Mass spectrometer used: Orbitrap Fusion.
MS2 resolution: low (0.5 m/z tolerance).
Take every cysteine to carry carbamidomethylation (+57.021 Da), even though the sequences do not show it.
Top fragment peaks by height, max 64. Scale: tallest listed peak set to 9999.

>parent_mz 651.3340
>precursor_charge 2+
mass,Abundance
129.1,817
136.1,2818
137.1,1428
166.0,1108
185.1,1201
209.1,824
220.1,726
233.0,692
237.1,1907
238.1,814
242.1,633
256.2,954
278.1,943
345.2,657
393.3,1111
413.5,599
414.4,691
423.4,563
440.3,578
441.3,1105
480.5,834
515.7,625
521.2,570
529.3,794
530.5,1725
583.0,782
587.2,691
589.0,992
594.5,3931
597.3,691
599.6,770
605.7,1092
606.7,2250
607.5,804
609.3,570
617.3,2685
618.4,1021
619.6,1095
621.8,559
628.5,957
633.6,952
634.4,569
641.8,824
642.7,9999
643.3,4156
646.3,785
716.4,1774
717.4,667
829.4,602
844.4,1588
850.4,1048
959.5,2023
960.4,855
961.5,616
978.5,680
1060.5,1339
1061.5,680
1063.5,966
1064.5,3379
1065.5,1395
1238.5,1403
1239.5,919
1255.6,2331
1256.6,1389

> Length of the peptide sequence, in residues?
Number of residues: 12.

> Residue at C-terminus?
R, arginine.

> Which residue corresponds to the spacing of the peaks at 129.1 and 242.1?
Gap: 113.0 | Match: leucine or isoleucine (L/I) | Residue mass: 113.1

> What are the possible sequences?
1. AGLTDQVSHHAR[+10.0083], very high, 99%

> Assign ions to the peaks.
185.1 [y1]; 256.2 [y2]; 393.3 [y3]; 617.3 [y5]; 716.4 [y6]; 844.4 [y7]; 959.5 [y8]; 480.5 [y8 2+]; 1060.5 [y9]; 587.2 [y10 2+]; 129.1 [b2]; 242.1 [b3]; 440.3 [b5-H2O]; 642.7 [precursor-H2O 2+]; 618.4 [y5 iso1]; 717.4 [y6 iso1]; 960.4 [y8 iso1]; 1061.5 [y9 iso1]

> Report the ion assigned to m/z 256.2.
m/z 256.2 represents y2, namely the last 2 residues (AR), charge 1+.

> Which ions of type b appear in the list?
b2 and b3.